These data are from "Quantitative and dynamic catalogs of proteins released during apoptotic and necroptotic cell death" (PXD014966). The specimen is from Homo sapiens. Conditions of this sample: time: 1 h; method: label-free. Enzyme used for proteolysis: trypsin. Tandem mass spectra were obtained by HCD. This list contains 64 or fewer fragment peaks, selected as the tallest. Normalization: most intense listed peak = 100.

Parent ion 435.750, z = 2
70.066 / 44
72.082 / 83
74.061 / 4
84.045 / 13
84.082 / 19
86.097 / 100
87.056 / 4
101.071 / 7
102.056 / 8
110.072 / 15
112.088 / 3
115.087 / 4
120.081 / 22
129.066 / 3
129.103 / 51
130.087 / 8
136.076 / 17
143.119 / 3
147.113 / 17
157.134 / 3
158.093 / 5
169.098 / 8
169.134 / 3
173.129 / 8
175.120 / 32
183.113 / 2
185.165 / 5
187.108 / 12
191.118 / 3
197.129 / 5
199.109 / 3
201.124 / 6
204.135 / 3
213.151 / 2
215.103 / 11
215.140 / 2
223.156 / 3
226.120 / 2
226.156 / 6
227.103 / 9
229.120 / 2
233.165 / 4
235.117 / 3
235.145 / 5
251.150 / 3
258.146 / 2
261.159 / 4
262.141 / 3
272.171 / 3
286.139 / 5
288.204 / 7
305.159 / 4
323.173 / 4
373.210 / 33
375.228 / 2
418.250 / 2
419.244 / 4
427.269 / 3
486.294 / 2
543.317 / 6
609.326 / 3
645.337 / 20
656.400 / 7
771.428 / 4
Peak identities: 147.11 = y1 +K, 373.21 = y3 +PE, 486.29 = y4 +L, 543.32 = y5 +G, 656.40 = y6 +L, 771.43 = y7 +D, 215.10 = b2 +VD, 129.10 = y1-H2O, 130.09 = y1-NH3, 258.15 = y2-H2O, 187.11 = a2, 199.11 = int. PE-CO, 201.12 = int. DL-CO, 227.10 = int. PE, 229.12 = int. DL, 286.14 = int. DLG, 70.07 = imm. P, 72.08 = imm. V, 84.05 = imm. E-H2O, 84.08 = imm. K-NH3, 86.10 = imm. L/I, 102.06 = imm. E
Suggested sequence: VDLGLPEK - very high
Molecular formula: C39H67N9O13
Calculated monoisotopic mass: 869.4858 Da
Bonds covered: 6 of 7
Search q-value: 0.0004
Source protein: Lysine-rich nucleolar protein 1 (KNOP1, Q1ED39)
Position in protein: 8-15
Organism: Homo sapiens